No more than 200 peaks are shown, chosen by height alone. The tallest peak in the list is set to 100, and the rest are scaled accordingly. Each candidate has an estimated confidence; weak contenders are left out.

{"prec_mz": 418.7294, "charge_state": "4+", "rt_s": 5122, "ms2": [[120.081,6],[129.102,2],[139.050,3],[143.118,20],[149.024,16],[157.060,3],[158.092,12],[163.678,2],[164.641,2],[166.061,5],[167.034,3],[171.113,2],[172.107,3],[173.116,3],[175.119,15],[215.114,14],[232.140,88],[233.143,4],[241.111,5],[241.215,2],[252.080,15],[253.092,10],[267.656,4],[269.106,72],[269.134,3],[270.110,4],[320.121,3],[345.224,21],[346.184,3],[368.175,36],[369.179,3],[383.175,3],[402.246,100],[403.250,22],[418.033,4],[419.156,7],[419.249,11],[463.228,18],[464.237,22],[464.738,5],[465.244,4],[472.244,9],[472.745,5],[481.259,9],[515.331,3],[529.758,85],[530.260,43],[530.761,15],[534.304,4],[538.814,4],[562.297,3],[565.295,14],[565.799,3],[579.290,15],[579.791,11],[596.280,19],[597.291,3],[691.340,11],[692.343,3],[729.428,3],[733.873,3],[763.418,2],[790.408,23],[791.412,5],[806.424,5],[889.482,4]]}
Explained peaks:
y1 +R	175.119
y2 +G	232.140
y3 +I	345.224
y3(2+)	173.116
y4 +G	402.246
y5 +L	515.331
y7 +DV	729.428
y10(2+) +PLH	538.814
b2 +MH	269.106
b3 +V	368.175
b4 +L	481.259
b5 +D	596.280
b7 +PL	806.424
b8(2+) +H	472.244
b9(2+) +D	529.758
b10(2+) +V	579.290
y1-NH3	158.092
y2-NH3	215.114
a2	241.111
internal LG-CO	143.118
internal LG	171.113
internal HD	253.092
internal DPLH	463.228
internal HVLD	465.244
internal PLHDV	562.297
y2 13C	233.143
b2 13C	270.110
b3 13C	369.179
y4 13C	403.250
b8(2+) 13C	472.745
b9(2+) 13C	530.260
b9(2+) 13C2	530.761
b10(2+) 13C	579.791
Likeliest peptide: MHVLDPLHDVLGIGR
Chance of being right: 0.99
Alternative assignments: none
PTMs: none | Calculated mass: 1670.8926 Da | Error: -2.5 ppm | Share of listed intensity explained: 77% | Backbone bonds with an ion: 12 of 14 | Source protein: 3,4-dihydroxy-2-butanone 4-phosphate synthase (ribB, A1B2B1) | Species: Paracoccus denitrificans

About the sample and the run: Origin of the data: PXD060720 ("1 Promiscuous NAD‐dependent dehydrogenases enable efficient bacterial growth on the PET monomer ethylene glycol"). Sample organism: Paracoccus denitrificans SD1. The sample was digested using trypsin. Spectra were recorded on Orbitrap Exploris 480 using HCD fragmentation.